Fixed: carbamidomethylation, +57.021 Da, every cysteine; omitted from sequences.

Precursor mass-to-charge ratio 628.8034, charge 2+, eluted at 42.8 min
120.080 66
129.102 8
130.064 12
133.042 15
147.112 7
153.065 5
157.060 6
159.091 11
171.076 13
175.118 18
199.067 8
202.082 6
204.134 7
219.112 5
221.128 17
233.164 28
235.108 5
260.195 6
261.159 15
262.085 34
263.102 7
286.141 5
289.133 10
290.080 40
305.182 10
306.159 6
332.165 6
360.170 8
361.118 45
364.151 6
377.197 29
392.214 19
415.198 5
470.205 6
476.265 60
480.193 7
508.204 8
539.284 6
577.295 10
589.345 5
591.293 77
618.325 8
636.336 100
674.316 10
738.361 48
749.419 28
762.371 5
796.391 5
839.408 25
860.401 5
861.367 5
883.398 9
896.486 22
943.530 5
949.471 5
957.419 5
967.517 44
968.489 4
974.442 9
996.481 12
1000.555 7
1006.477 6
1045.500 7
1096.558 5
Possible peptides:
- CEAFLPFSTGK | almost certain
PTMs: only the fixed ones
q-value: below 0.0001
Protein match: Cytochrome P450 2B9 (Cyp2b9, P12790)
Residues: 423-433
Organism: Mus musculus
Neutral mass: 1255.592 Da
Residues whose order the peaks leave open: none
Marked peaks:
147.112 y1
204.134 y2
305.182 y3
392.214 y4
539.284 y5
636.336 y6
749.419 y7
896.486 y8
967.517 y9
1096.558 y10
290.080 b2
361.118 b3
129.102 y1-H2O
618.325 y6-H2O
133.042 a1
262.085 a2
219.112 internal AF
233.164 internal FL-CO
235.108 internal FS
261.159 internal FL
120.080 imm. F

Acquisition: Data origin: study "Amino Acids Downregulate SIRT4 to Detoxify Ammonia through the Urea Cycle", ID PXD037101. The sample was prepared from Mus musculus. Sample details: material: liver; extract: carbamyl-lysine peptide immunoenrichment. The proteins had been digested by trypsin. Fragment spectra were generated by HCD and measured on Orbitrap Fusion Lumos.